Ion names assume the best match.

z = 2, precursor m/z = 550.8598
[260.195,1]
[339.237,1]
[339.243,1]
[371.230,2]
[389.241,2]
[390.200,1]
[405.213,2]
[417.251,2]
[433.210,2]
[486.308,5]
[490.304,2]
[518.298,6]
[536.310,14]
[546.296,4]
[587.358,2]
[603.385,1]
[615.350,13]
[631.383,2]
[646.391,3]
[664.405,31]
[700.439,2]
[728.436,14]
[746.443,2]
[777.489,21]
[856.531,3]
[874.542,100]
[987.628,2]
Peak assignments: 260.195 [y2+ +LK]; 389.241 [y3+ +E]; 536.310 [y4+ +F]; 664.405 [y5+ +K]; 777.489 [y6+ +I]; 874.542 [y7+ +P]; 987.628 [y8+ +I]; 371.230 [y3-H2O+]; 518.298 [y4-H2O+]; 646.391 [y5-H2O+]; 856.531 [y7-H2O+]; 339.237 [int(PIK)]; 405.213 [int(KFE)]; 486.308 [int(PIKF)]; 615.350 [int(PIKFE)]; 728.436 [int(PIKFEL)]
Peptide matches:
1) LIPIKFELK	almost certain
Modified residues: none | Formula: C55H93N11O12 | Theoretical neutral mass: 1099.7005 Da | Bond coverage: 7 of 8 | Measured neutral mass: 1099.705 Da | Order taken from the database: L8-K9

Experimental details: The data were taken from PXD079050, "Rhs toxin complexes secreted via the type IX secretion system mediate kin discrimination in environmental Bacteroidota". This one is from Chryseobacterium nematophagum. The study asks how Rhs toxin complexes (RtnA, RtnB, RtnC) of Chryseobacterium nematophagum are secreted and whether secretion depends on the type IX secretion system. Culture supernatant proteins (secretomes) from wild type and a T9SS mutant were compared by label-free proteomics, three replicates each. Experimental condition: material: culture supernatant (secreted proteins); genotype: wild type; time: overnight culture; extract: TCA precipitation. Enzyme: trypsin. Data acquired on timsTOF HT.